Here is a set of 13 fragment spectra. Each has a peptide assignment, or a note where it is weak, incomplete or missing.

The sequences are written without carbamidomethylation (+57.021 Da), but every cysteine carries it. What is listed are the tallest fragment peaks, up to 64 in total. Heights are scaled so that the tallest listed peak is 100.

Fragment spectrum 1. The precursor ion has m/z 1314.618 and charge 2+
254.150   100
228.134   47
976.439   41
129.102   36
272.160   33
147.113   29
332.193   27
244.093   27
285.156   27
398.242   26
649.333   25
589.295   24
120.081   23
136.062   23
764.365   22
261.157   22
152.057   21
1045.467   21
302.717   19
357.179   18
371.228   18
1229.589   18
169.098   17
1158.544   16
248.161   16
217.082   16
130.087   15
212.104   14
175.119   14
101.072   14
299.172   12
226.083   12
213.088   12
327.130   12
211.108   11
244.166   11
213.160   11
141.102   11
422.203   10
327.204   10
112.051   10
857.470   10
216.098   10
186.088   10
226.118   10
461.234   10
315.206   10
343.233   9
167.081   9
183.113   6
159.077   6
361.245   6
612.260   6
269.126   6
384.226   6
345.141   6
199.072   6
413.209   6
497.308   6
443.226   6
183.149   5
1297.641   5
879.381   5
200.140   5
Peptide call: GTIVQGLNDTSTLAIS[Phospho]PDDCQLTK as its M+1 isotope
Assignment confidence: strong, 95%
Protein match: Sulfite reductase [NADPH] subunit beta (cys-4, Q7S8U6)
Order not shown by the fragments: G1-T2, Q5-S16, C20-Q21
Assigned peaks: 254.150: b3-H2O | 976.439: y8 | 129.102: y1-H2O | 272.160: b3 | 147.113: y1 | 285.156: internal VQG | 398.242: internal IVQG | 649.333: y5 | 764.365: y6 | 1045.467: y9-H3PO4 | 371.228: b4 | 1229.589: y11-H3PO4 | 1158.544: y10-H3PO4 | 248.161: y2 | 130.087: y1-NH3 | 101.072: imm(Q) | 299.172: internal QGL | 244.166: a3 | 343.233: y3-H2O | 159.077: b2 | 361.245: y3 | 879.381: y7

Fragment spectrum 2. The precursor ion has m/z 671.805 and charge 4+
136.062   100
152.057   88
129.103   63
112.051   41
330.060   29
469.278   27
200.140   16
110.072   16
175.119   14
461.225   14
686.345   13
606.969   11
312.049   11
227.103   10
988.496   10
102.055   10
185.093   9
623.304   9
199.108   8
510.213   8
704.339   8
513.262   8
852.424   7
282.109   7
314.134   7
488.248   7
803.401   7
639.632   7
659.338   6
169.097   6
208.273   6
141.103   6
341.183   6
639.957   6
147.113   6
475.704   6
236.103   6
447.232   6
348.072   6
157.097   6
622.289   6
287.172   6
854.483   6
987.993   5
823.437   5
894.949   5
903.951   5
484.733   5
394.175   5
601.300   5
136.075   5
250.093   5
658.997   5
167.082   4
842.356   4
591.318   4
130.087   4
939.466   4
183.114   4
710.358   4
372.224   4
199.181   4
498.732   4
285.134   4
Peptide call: AKSPEPAES[Phospho]AS[Phospho]EDELKEQKPPQK as its M+1 isotope
Assignment confidence: strong, 85%
Protein match: SGS-domain-containing protein (NCU01118, F5HGH3)
Order not shown by the fragments: A1-K2, P4-A7, E8-K16, E17-K19, P21-Q22
Assigned peaks: 129.103: y1-H2O | 469.278: y4 | 200.140: b2 | 102.055: imm(E) | 341.183: b7^2 | 147.113: y1 | 287.172: b3 | 854.483: y7 | 130.087: y1-NH3 | 183.114: b2-NH3 | 372.224: y3

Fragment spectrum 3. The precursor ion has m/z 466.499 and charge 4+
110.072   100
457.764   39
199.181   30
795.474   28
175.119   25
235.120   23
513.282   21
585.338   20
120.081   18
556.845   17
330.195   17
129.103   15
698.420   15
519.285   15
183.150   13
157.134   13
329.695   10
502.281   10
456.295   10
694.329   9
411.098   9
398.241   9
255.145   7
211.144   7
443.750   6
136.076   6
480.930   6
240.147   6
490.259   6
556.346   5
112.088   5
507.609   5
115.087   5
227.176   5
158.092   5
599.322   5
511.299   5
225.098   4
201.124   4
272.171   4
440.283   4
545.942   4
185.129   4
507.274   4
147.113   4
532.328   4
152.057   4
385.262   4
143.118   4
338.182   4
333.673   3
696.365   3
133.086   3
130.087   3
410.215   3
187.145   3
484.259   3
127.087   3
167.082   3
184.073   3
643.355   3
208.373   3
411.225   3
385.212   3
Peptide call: LIPSRS[Phospho]LEIDRPVMR as its M+1 isotope
Assignment confidence: weak, 60%
Other contenders: LIPS[Phospho]RSLEIDRPVMR as its M+1 isotope [very weak, 10%]
The site of the modification is ambiguous.
Assigned peaks for the first candidate: 199.181: a2 | 175.119: y1 | 330.195: y5^2 iso1 | 329.695: y5^2 | 502.281: y4 | 443.750: y7^2 | 112.088: imm(R-NH3) | 227.176: b2 | 158.092: y1-NH3 | 599.322: y10-H3PO4^2 | 545.942: y13^3

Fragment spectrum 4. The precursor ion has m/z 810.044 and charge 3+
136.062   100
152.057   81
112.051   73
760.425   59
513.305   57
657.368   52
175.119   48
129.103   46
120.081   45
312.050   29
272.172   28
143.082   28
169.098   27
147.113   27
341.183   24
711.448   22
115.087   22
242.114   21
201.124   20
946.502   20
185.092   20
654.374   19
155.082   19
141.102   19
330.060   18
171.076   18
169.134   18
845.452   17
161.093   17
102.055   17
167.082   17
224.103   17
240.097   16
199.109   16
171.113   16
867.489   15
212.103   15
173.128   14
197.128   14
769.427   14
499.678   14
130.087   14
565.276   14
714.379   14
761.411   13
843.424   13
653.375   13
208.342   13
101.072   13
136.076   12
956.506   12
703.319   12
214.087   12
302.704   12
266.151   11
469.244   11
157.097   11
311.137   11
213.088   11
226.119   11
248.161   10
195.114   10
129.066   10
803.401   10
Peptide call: AST[Phospho]PDKQPPSSFM[Oxidation]LENSPPATK as its M+2 isotope
Assignment confidence: weak, 40%
Other contenders: AS[Phospho]TPDKQPPSSFM[Oxidation]LENSPPATK as its M+2 isotope [very weak, 20%]; ASTPDKQPPSS[Phospho]FM[Oxidation]LENSPPATK as its M+2 isotope [very weak, 15%]; ASTPDKQPPS[Phospho]SFM[Oxidation]LENSPPATK as its M+2 isotope [very weak, 10%]
The site of the modification is ambiguous.
Protein match: Actin-interacting protein (bud6, Q7RVZ1)
Assigned peaks for the first candidate: 513.305: y5 | 129.103: y1-H2O | 120.081: imm(F) | 147.113: y1 | 242.114: b3-H3PO4 | 102.055: imm(E) | 130.087: y1-NH3 | 714.379: y7 | 843.424: y8 | 101.072: imm(Q) | 956.506: y9 | 248.161: y2

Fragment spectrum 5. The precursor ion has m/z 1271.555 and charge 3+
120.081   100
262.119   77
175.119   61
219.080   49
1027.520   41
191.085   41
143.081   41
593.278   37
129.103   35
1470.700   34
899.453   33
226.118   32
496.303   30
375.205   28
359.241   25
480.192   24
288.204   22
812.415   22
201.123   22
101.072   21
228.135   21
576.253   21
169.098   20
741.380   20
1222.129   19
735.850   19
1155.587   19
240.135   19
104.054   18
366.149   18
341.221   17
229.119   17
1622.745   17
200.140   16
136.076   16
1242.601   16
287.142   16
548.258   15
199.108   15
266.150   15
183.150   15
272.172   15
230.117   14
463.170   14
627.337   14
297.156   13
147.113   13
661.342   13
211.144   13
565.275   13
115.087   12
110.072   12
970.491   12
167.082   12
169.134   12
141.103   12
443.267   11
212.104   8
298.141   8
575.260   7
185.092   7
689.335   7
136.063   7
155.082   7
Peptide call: SMFNLLCVS[Phospho]ETAQS[Phospho]PVTGASTPMSQGASANMHALR as its M+1 isotope
Assignment confidence: very weak, 20%
Other contenders: SMFNLLCVSETAQS[Phospho]PVTGAST[Phospho]PMSQGASANMHALR as its M+1 isotope [very weak, 20%]; SMFNLLCVSETAQS[Phospho]PVTGAS[Phospho]TPMSQGASANMHALR as its M+1 isotope [very weak, 10%]; SMFNLLCVSETAQS[Phospho]PVT[Phospho]GASTPMSQGASANMHALR as its M+1 isotope [very weak, 10%]
The site of the modification is ambiguous.
Assigned peaks for the first candidate: 120.081: imm(F) | 262.119: internal FN | 175.119: y1 | 219.080: b2 | 1027.520: y10 | 191.085: a2 | 593.278: b5 | 1470.700: y14 | 899.453: y8 | 496.303: y4 | 375.205: internal FNL | 359.241: y3 | 480.192: b4 | 288.204: y2 | 812.415: y7 | 201.123: internal VT | 101.072: imm(Q) | 228.135: internal NL | 576.253: b5-NH3 | 741.380: y6 | 735.850: y14^2 | 104.054: imm(M) | 366.149: b3 | 341.221: internal NLL | 200.140: internal NL-CO | 1242.601: y12 | 199.108: internal TP | 463.170: b4-NH3 | 627.337: y5 | 110.072: imm(H) | 970.491: y9 | 575.260: b5-H2O | 689.335: b6-NH3

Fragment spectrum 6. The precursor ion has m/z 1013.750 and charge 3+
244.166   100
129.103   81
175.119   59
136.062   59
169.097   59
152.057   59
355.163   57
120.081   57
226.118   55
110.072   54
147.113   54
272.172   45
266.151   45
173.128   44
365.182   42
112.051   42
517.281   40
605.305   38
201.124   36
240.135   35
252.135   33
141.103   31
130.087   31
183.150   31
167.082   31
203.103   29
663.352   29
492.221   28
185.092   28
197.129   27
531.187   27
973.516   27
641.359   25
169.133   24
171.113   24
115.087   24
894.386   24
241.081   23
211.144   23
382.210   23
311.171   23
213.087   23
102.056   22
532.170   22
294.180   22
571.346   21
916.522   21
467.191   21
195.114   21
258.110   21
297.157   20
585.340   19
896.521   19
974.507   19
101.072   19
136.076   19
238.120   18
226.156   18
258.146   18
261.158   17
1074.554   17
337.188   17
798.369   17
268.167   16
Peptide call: QGTM[Oxidation]DPGAHELPGSDTEDHYSDAISS[Phospho]PK as its M+1 isotope
Assignment confidence: very weak, 35%
Other contenders: QGTM[Oxidation]DPGAHELPGSDTEDHYSDAIS[Phospho]SPK as its M+1 isotope [very weak, 10%]; QGTM[Oxidation]DPGAHELPGSDTEDHYS[Phospho]DAISSPK as its M+1 isotope [very weak, 10%]
The site of the modification is ambiguous.
Assigned peaks for the first candidate: 244.166: y2 | 129.103: y1-H2O | 110.072: imm(H) | 147.113: y1 | 130.087: y1-NH3 | 531.187: b5-H2O | 894.386: y17-H3PO4^2 | 102.056: imm(E) | 532.170: b5-NH3 | 101.072: a1 | 136.076: imm(Y) | 226.156: y2-H2O

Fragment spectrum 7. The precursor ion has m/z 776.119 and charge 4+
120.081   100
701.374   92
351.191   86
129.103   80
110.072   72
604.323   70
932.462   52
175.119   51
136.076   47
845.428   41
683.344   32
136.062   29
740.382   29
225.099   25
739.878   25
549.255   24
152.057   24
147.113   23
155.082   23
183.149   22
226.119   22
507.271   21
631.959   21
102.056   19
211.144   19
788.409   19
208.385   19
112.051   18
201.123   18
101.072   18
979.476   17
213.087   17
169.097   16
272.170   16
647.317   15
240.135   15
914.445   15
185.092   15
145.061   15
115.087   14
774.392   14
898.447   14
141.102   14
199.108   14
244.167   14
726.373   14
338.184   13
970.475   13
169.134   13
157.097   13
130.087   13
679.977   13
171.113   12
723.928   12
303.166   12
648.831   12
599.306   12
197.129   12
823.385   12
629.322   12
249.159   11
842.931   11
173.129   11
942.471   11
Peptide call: S[Phospho]RAESTVSGQRHSISFTSGLSGSPPGAGFR as its M+1 isotope
Assignment confidence: weak, 55%
Other contenders: SRAES[Phospho]TVSGQRHSISFTSGLSGSPPGAGFR as its M+1 isotope [very weak, 10%]; SRAEST[Phospho]VSGQRHSISFTSGLSGSPPGAGFR as its M+1 isotope [very weak, 5%]; SRAESTVS[Phospho]GQRHSISFTSGLSGSPPGAGFR as its M+1 isotope [very weak, 5%]
The site of the modification is ambiguous.
Assigned peaks for the first candidate: 120.081: imm(F) | 701.374: y7 | 351.191: y7^2 | 110.072: imm(H) | 604.323: y6 | 932.462: y10 | 175.119: y1 | 845.428: y9 | 683.344: b13-H3PO4^2 | 740.382: b14-H3PO4^2 iso1 | 225.099: internal HS | 739.878: b14-H3PO4^2 | 155.082: internal PG | 226.119: internal PGA | 507.271: y5 | 102.056: imm(E) | 788.409: y8 | 201.123: internal TV | 101.072: imm(Q) | 979.476: b19-H3PO4^2 | 914.445: y10-H2O | 185.092: internal SP | 145.061: internal SG | 338.184: internal HSI | 157.097: internal SP-CO | 171.113: internal GL | 823.385: b15-H2O^2 | 173.129: internal TV-CO

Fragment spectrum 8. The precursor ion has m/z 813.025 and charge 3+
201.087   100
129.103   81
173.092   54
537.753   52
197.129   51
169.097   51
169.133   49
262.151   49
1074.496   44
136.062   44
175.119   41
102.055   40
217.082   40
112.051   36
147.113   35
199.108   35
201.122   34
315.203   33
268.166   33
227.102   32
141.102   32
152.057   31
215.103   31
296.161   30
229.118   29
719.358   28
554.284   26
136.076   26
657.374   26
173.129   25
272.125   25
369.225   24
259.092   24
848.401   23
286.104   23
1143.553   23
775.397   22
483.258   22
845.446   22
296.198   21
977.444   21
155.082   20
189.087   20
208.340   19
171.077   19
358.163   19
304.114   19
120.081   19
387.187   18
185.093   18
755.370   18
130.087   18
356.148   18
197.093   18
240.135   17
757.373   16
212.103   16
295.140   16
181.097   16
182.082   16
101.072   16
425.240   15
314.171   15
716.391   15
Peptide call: AEAPVVEEVEAS[Phospho]APEESNIEEK as its M+1 isotope
Assignment confidence: strong, 90%
Protein match: Uncharacterized protein (NCU01283, V5IP60)
Order not shown by the fragments: A1-E2, P4-A13, S17-E21
Assigned peaks: 201.087: b2 | 129.103: y1-H2O | 173.092: a2 | 537.753: y9^2 | 1074.496: y9 | 102.055: imm(E) | 147.113: y1 | 268.166: internal APV | 719.358: y6 | 554.284: internal PVVEE | 272.125: b3 | 848.401: y7 | 296.198: internal PVV | 977.444: y8 | 358.163: internal VEE | 387.187: y3-H2O | 130.087: y1-NH3 | 356.148: internal PEE | 425.240: internal PVVE

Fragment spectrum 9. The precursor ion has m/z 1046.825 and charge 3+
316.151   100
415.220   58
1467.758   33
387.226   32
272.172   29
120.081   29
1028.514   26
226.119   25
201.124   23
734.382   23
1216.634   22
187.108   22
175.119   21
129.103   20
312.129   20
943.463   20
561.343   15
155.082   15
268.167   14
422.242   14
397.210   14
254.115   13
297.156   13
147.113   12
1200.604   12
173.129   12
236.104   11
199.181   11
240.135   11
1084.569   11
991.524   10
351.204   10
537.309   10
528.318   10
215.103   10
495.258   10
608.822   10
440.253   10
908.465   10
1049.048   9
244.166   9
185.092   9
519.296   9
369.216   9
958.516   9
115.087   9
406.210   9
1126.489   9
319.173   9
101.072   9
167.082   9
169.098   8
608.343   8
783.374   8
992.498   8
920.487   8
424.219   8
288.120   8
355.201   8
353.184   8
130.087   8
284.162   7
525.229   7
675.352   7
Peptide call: SVDSTAPT[Phospho]PPATQPSSVFAPQAASNSPFGIK as its M+1 isotope
Assignment confidence: very weak, 15%
Other contenders: SVDS[Phospho]TAPTPPATQ[Deamidated]PSSVFAPQAASNSPFGIK [very weak, 10%]; SVDST[Phospho]APTPPATQPSSVFAPQAASNSPFGIK as its M+1 isotope [very weak, 10%]; SVDS[Phospho]TAPTPPATQPSSVFAPQAASNSPFGIK as its M+1 isotope [very weak, 10%]
Assigned peaks for the first candidate: 120.081: imm(F) | 1216.634: y12 | 187.108: b2 | 129.103: y1-H2O | 561.343: y5 | 147.113: y1 | 991.524: y10 | 608.822: y12^2 | 101.072: imm(Q) | 169.098: b2-H2O | 920.487: y9 | 130.087: y1-NH3

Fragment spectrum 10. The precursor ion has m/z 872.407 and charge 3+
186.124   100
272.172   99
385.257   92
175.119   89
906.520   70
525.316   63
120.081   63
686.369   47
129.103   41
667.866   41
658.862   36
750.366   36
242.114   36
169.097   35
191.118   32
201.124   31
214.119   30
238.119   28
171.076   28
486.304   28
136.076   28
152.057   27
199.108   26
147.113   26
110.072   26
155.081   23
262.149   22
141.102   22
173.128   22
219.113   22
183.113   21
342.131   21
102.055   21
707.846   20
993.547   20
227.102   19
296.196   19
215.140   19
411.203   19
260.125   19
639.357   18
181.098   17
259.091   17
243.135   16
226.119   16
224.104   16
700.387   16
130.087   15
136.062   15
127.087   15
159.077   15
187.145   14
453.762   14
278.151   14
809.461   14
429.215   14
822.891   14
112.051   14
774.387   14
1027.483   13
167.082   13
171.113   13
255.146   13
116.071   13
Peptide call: VTIEESASSAVNGGSPTNS[Phospho]M[Oxidation]LTPIR as its M+1 isotope
Assignment confidence: very weak, 20%
Other contenders: VTIEESASSAVNGGS[Phospho]PTNSM[Oxidation]LTPIR as its M+1 isotope [very weak, 15%]; VTIEESASSAVNGGSPT[Phospho]NSM[Oxidation]LTPIR as its M+1 isotope [very weak, 5%]
The site of the modification is ambiguous.
Assigned peaks for the first candidate: 385.257: y3 | 175.119: y1 | 201.124: b2 | 486.304: y4 | 173.128: a2 | 183.113: b2-H2O | 102.055: imm(E) | 296.196: b3-H2O

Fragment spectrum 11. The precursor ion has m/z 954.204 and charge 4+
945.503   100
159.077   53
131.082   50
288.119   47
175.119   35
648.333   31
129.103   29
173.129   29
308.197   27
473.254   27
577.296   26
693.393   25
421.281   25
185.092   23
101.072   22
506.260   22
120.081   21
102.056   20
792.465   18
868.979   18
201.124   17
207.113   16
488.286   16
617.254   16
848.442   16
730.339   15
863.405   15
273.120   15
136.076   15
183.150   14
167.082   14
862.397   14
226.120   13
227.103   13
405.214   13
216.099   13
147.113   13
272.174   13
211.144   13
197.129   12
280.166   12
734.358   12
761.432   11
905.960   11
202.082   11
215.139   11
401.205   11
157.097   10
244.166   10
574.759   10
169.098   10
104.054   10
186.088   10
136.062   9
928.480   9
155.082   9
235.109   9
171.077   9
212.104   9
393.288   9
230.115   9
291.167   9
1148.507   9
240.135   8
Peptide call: SNSTSS[Phospho]AITQASTSQGGVMSNPPLISGQVPSIAATNSGK as its M+1 isotope
Assignment confidence: very weak, 20%
Other contenders: SNSTS[Phospho]SAITQASTSQGGVMSNPPLISGQVPSIAATNSGK as its M+1 isotope [very weak, 20%]; SNS[Phospho]TSSAITQASTSQGGVMSNPPLISGQVPSIAATNSGK as its M+1 isotope [very weak, 15%]; SNST[Phospho]SSAITQASTSQGGVMSNPPLISGQVPSIAATNSGK as its M+1 isotope [very weak, 10%]
The site of the modification is ambiguous.
Assigned peaks for the first candidate: 945.503: y10 | 648.333: y7 | 129.103: y1-H2O | 308.197: internal PPL | 473.254: y10^2 | 577.296: y6 | 421.281: internal PPLI | 101.072: imm(Q) | 506.260: y5 | 868.979: y18^2 | 617.254: b7-H3PO4 | 848.442: y9 | 730.339: b8-H3PO4 | 273.120: internal SQG | 405.214: y4 | 147.113: y1 | 202.082: b2 | 104.054: imm(M) | 928.480: y10-NH3 | 291.167: y3

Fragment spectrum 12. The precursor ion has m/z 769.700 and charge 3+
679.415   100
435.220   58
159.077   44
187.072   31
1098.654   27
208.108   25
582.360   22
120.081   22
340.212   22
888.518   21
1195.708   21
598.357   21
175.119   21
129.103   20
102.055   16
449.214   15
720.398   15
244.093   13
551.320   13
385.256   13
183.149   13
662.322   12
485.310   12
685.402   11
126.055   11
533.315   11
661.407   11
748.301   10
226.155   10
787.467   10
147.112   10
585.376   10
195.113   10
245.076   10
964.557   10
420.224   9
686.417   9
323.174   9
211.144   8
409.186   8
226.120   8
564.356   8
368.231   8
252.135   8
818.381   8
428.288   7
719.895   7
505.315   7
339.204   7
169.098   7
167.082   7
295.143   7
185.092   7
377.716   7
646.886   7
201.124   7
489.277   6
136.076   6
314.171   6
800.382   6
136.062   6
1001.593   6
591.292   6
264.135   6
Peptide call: DAGSGS[Phospho]LPRT[Phospho]PTDLVPPGPALK as its M+1 isotope
Assignment confidence: very weak, 35%
Other contenders: DAGSGSLPRT[Phospho]PT[Phospho]DLVPPGPALK as its M+1 isotope [very weak, 25%]; DAGS[Phospho]GSLPRT[Phospho]PTDLVPPGPALK as its M+1 isotope [very weak, 15%]; DAGSGS[Phospho]LPRTPT[Phospho]DLVPPGPALK as its M+1 isotope [very weak, 10%]
The site of the modification is ambiguous.
Assigned peaks for the first candidate: 679.415: y7 | 159.077: a2 | 187.072: b2 | 582.360: y6 | 340.212: y7^2 | 129.103: y1-H2O | 244.093: b3 | 485.310: y5 | 748.301: internal PRT[Phospho]PTD | 147.112: y1 | 420.224: internal PPGPA | 323.174: internal PGPA | 226.120: internal GPA | 252.135: internal PPG | 428.288: y4 | 339.204: internal GPAL

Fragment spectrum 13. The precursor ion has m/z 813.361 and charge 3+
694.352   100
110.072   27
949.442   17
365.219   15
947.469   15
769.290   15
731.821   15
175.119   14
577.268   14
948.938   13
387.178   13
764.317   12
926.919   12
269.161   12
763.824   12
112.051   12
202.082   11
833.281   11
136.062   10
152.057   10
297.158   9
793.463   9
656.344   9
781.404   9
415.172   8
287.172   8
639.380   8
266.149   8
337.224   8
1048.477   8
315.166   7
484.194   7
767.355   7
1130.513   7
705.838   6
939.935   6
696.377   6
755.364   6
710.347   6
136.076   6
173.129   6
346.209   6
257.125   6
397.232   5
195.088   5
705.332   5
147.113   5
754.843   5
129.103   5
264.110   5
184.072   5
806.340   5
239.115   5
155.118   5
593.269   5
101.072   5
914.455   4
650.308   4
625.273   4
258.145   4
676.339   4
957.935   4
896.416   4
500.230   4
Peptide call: GGSLQPMDRPTS[Phospho]PVQNDSSNNR as its M+1 isotope
Assignment confidence: moderate, 80%
Other contenders: GGSLQPMDRPT[Phospho]SPVQNDSSNNR as its M+1 isotope [very weak, 10%]
The site of the modification is ambiguous.
Protein match: Checkpoint protein kinase (NCU00978, Q7SGE4)
Assigned peaks for the first candidate: 949.442: y17-H3PO4^2 iso1 | 175.119: y1 | 577.268: y5 | 948.938: y17-H3PO4^2 | 202.082: b3 | 297.158: b4-H2O | 287.172: a4 | 315.166: b4 | 1130.513: y10 | 184.072: b3-H2O | 806.340: y7 | 101.072: imm(Q)

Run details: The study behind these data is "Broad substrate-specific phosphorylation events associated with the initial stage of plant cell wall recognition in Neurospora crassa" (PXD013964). The origin of the sample is Neurospora crassa. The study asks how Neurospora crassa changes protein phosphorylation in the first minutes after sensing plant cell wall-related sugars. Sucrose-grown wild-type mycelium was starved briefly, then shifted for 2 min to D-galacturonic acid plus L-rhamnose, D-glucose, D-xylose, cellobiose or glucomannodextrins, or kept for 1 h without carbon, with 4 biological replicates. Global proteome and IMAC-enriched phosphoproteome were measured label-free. Cleavage enzyme: trypsin. Measurements were performed with Q Exactive as the instrument.